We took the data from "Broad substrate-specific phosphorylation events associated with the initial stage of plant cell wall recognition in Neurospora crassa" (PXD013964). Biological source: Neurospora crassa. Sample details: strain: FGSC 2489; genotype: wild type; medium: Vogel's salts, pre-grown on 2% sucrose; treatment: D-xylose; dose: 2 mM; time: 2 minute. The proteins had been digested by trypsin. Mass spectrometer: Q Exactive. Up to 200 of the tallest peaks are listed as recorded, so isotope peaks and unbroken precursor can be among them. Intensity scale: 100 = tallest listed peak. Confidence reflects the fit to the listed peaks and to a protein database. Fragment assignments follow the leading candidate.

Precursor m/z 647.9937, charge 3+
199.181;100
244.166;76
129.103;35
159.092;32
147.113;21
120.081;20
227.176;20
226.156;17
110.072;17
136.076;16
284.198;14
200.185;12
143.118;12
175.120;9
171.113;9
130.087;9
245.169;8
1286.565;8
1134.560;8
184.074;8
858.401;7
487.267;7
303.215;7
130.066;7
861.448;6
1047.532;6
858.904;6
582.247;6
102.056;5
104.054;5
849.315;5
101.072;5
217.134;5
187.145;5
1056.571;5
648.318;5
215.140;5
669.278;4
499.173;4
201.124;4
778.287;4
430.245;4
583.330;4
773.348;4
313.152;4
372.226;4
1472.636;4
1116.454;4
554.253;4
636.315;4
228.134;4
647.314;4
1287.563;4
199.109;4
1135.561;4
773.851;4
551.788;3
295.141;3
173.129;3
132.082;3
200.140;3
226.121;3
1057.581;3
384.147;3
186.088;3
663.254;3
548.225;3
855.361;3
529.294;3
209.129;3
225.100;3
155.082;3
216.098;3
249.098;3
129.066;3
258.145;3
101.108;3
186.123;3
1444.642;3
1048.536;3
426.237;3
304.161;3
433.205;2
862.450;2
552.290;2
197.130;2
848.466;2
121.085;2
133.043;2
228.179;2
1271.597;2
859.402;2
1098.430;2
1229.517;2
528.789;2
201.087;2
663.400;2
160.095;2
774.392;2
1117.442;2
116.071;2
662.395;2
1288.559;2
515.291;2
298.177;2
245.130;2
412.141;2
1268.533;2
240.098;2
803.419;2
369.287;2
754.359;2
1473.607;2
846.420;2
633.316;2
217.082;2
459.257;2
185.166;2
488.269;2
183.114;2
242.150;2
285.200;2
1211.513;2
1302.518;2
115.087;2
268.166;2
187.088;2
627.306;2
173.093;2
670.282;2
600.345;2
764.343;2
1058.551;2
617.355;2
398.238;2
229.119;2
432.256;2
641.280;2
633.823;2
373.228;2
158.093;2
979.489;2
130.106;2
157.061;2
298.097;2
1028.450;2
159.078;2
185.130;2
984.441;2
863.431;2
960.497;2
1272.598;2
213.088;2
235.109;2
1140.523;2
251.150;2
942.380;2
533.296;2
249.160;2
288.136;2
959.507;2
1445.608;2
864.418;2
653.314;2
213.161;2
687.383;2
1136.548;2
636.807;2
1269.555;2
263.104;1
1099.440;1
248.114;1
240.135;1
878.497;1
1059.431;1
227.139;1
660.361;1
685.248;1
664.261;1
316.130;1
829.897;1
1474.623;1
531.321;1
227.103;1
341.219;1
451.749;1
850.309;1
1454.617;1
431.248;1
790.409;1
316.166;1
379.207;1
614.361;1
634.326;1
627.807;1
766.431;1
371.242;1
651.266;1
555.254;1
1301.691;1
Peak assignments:
  147.113 y1 +K
  244.166 y2 +P
  430.245 y3 +W
  487.267 y4 +G
  600.345 y5 +L
  687.383 y6 +S
  861.448 y8 +SS
  1047.532 y9 +W
  1134.560 y10 +S
  636.315 y11^2 +H
  773.348 y14^2 +GGC[Carbamidomethyl]
  829.897 y15^2 +I
  858.401 y16^2 +G
  227.176 b2 +LI
  284.198 b3 +G
  129.103 y1-H2O
  130.087 y1-NH3
  226.156 y2-H2O
  227.139 y2-NH3
  583.330 y5-NH3
  627.306 y11-H2O^2
  764.343 y14-H2O^2
  790.409 b8-H2O
  199.181 a2
  143.118 int(IG-CO)
  171.113 int(IG)
  173.129 int(SL-CO)
  183.114 int(SL-H2O)
  201.124 int(SL)
  225.100 int(HS)
  228.134 int(GIG)
  240.135 int(SLG-H2O)
  258.145 int(SLG)
  298.097 int(C[Carbamidomethyl]H)
  341.219 int(IGIG)
  412.141 int(GGC[Carbamidomethyl]H)
  101.108 K immonium
  110.072 H immonium
  133.043 C(cam) immonium
  159.092 W immonium
  130.106 y1-H2O isotope
  160.095 W immonium isotope
  200.185 a2 isotope
  228.179 b2 isotope
  245.169 y2 isotope
  285.200 b3 isotope
  431.248 y3 isotope
  488.269 y4 isotope
  627.807 y11-H2O^2 isotope
  773.851 y14^2 isotope
  858.904 y16^2 isotope
  859.402 y16^2 2nd isotope
  862.450 y8 isotope
  1048.536 y9 isotope
  1135.561 y10 isotope
Ranking:
1) LIGIGGC[Carbamidomethyl]HSWSSSLGWPK, confident
Mods: carbamidomethylation on C7
Elemental formula: C88H132N24O24S
Monoisotopic mass: 1940.9567 Da
Precursor error: +1.3 ppm
Backbone bonds with an ion: 13 of 17
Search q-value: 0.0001
Source protein: N-acetyltransferase domain-containing protein (NCU08390, Q7SD61)
Protein's organism: Neurospora crassa
Precursor neutral mass: 1940.959 Da
Stretches of unproven order: G5-C7